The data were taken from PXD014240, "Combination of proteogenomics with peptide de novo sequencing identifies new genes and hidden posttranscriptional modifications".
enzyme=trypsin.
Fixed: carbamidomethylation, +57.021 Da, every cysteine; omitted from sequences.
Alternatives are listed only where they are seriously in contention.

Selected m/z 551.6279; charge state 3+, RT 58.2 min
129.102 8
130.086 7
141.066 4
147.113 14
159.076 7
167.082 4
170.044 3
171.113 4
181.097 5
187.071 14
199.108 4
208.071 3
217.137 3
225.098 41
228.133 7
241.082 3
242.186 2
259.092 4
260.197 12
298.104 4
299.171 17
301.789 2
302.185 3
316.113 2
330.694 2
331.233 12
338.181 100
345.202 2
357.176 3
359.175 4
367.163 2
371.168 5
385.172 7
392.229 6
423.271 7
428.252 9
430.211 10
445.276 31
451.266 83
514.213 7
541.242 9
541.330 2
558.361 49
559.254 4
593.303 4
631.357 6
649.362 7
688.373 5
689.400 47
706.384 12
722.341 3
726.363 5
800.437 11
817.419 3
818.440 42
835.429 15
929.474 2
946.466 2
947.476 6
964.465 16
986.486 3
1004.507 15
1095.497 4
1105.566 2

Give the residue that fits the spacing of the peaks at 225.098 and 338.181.
The match is leucine or isoleucine (L/I): gap 113.083, residue mass 113.084.

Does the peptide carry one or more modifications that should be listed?
None.

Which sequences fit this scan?
SHIIPTGEEMLNALK, high, 99%

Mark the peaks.
129.102,y1-H2O
130.086,y1-NH3
141.066,int TG-H2O
147.113,y1
159.076,int TG
171.113,int PT-CO
181.097,int PT-H2O
187.071,int GE
199.108,int PT
225.098,b2
228.133,int LN
241.082,int EE-H2O
242.186,y2-H2O
259.092,int EE
260.197,y2
298.104,int GEE-H2O
299.171,int LNA
316.113,int GEE
331.233,y3
338.181,b3
345.202,y6^2
359.175,int MLN
385.172,int PTGE
423.271,a4
428.252,y4-NH3
430.211,int MLNA
445.276,y4
451.266,b4
514.213,int PTGEE
541.330,y5-NH3
558.361,y5
631.357,b6-H2O
649.362,b6
688.373,b7-H2O
689.400,y6
706.384,b7
800.437,y7-H2O
817.419,b8-H2O
818.440,y7
835.429,b8
929.474,y8-H2O
946.466,b9-H2O
947.476,y8
964.465,b9
986.486,y9-H2O
1004.507,y9

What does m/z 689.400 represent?
m/z 689.400: y6, the last 6 residues (MLNALK), charge 1+.

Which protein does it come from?
Inactive metallocarboxypeptidase ECM14 (SMACR_07026, A0A8S8ZTP8), residues 492 to 506.